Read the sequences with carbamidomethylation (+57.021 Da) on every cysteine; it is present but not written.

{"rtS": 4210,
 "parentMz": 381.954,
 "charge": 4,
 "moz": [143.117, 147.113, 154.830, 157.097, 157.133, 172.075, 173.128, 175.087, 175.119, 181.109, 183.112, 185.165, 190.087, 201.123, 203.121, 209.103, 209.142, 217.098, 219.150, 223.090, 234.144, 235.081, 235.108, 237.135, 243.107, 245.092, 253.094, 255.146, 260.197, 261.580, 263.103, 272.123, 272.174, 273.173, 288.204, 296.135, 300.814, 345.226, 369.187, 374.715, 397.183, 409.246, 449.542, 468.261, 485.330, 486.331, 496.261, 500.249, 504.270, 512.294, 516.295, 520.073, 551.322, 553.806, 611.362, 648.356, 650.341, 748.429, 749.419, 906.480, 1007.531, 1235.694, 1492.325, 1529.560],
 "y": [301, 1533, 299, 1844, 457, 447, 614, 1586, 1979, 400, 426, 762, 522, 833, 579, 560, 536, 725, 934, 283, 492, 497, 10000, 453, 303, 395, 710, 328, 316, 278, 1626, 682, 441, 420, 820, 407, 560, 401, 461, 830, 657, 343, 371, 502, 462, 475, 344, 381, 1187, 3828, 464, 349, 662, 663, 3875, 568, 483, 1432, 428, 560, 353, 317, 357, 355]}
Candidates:
  GVDFVTSAHVSHLR, 99%
PTMs: none | Molecular formula: C67H105N21O20 | Monoisotopic mass: 1523.7845 Da | Share of listed intensity explained: 35% | Backbone bonds with an ion: 10 of 13 | Taxon: Rattus norvegicus | Observed mass: 1523.787 Da
Peak identities:
175.119: y1
288.204: y2
512.294: y4
611.362: y5
748.429: y6
374.715: y6^2+
906.480: y8
1007.531: y9
504.270: y9^2+
553.806: y10^2+
157.097: b2
272.123: b3
500.249: b5-H2O
296.135: int SAH
397.183: int TSAH

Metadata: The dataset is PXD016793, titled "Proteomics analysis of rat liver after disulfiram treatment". Sample source (organism): Rattus norvegicus. Recorded for this sample: strain: Sprague-Dawley; material: liver; treatment: none (standard diet alone); dose: 0 mg/kg body weight; medium: standard diet; time: 12 weeks. Protein cleavage by trypsin. MS instrument: Q Exactive | fragmentation: HCD.